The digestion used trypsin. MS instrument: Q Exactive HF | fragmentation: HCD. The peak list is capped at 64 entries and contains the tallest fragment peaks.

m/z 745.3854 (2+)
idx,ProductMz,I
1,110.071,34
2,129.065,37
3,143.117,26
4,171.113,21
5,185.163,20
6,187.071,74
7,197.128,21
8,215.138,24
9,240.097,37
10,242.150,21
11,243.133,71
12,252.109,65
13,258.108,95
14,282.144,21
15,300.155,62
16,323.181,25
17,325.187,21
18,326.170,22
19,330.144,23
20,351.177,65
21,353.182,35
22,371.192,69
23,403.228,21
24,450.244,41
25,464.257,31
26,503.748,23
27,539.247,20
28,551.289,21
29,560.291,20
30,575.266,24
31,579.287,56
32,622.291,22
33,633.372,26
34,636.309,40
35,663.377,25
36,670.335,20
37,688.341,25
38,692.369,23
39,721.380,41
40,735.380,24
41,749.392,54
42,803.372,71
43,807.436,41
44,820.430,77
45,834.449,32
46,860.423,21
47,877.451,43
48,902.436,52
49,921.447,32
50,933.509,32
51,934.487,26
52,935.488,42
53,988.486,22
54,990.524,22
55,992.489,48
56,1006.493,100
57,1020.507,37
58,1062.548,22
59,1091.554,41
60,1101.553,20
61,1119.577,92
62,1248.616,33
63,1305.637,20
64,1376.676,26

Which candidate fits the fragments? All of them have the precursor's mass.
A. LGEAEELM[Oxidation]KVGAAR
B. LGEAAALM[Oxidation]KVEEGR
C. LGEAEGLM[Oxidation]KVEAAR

C; LGEAEGLM[Oxidation]KVEAAR. Matched ions (b and y): 7 for A, 6 for B and 10 for C.

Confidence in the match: high
Assignments: 820.430 y7 | 933.509 y8 | 990.524 y9 | 1119.577 y10 | 560.291 y10 2+ | 1376.676 y13 | 171.113 b2 | 300.155 b3 | 371.192 b4 | 670.335 b7 | 1101.553 y10-H2O | 551.289 y10-H2O 2+ | 282.144 b3-H2O | 353.182 b4-H2O | 539.247 b6-H2O | 143.117 a2 | 240.097 int(GEA-H2O) | 258.108 int(GEA)